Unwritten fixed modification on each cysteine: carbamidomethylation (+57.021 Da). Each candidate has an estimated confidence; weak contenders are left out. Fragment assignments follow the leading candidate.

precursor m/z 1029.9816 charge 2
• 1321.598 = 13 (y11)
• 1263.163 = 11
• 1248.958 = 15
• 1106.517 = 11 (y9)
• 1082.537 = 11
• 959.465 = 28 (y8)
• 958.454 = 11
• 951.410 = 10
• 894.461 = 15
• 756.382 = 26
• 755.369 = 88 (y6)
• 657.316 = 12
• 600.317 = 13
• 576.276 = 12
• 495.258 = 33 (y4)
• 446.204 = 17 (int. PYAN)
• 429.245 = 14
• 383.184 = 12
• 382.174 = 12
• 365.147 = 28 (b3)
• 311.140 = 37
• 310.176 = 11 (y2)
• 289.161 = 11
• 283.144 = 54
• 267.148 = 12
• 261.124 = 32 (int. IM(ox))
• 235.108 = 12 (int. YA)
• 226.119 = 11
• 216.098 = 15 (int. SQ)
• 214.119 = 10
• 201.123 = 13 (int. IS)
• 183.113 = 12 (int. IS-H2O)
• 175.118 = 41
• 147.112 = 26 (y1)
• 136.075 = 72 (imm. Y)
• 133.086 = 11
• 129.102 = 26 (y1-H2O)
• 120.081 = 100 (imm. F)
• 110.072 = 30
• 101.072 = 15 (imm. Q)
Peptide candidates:
1) YSNIM(ox)ISQFGFPYANYK: 99%
Error: -3.4 ppm
Intensity explained: 58%
Species: Homo sapiens
Order taken from the database: Y1-N3, I4-I6, S7-Q8, G10-F11, P12-Y13, A14-N15

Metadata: The sample was taken from Homo sapiens. Sample details: material: breast tumour tissue (FFPE) spiked with super-SILAC mix. Enzyme used for proteolysis: trypsin. Fragmented using HCD.